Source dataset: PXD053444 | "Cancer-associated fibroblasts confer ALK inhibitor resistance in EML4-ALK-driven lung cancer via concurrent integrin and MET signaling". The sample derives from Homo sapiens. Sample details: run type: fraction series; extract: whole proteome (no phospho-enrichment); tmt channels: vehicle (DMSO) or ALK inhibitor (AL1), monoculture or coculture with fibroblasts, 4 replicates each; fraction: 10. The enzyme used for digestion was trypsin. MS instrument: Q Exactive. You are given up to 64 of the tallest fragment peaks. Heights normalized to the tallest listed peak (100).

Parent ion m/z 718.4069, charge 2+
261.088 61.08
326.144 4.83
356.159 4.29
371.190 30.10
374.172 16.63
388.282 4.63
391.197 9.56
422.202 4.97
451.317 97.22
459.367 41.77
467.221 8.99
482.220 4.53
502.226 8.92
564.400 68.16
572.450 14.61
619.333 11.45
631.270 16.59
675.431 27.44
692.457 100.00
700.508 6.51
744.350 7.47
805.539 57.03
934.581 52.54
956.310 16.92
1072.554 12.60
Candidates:
1. MELQEIQLK(tmtpro) | tentative
2. MEIQEIQLK(tmtpro) | tentative
Leucine and isoleucine cannot be told apart here.
Peak labels under the best match: 692.457 -> y_3 | 451.317 -> y_1 | 564.400 -> y_2 | 261.088 -> b_2 | 805.539 -> y_4 | 934.581 -> y_5 | 371.190 -> internal-ELQ | 675.431 -> y_3-NH3 | 374.172 -> b_3 | 631.270 -> b_5 | 502.226 -> b_4 | 744.350 -> b_6 | 356.159 -> b_3-H2O